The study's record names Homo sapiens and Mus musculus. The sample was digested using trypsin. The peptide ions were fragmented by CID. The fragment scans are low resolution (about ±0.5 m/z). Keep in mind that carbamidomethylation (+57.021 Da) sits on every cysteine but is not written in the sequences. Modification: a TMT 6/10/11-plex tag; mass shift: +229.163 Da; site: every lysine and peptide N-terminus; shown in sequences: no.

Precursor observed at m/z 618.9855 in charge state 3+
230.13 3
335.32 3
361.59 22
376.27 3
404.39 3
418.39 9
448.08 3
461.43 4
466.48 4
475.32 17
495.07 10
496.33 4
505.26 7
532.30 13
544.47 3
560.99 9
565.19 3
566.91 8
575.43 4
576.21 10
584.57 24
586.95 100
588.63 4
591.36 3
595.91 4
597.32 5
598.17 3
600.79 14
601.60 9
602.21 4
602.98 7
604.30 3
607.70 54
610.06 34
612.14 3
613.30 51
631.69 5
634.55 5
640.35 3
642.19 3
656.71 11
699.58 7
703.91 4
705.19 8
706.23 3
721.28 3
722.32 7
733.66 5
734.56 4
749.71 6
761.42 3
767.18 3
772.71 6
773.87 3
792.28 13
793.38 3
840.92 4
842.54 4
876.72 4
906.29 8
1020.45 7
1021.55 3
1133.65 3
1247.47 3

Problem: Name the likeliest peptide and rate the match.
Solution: QHLNLNNSEQLCR
Posterior probability: 99%

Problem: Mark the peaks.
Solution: {"b4²⁺": 361.59, "b5²⁺": 418.39, "y3": 448.08, "b6²⁺": 475.32, "b2": 495.07, "b7²⁺": 532.30, "b8-H2O²⁺ or y9²⁺": 566.91, "y4": 576.21, "b3-NH3": 591.36, "precursor-H2O³⁺": 613.30, "b9²⁺": 640.35, "y5": 705.19, "y5 iso1": 706.23, "b4": 722.32, "y6": 792.28, "y6 iso1": 793.38, "b12²⁺": 840.92, "y7": 906.29, "y8": 1020.45, "y8 iso1": 1021.55, "y10": 1247.47}

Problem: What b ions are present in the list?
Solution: b2, b4, b5, b6, b7, b9 and b12.

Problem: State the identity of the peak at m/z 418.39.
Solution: Peak at m/z 418.39, assigned b5²⁺: the first 5 residues (QHLNL), charge 2+.

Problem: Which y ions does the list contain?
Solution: y3, y4, y5, y6, y7, y8 and y10.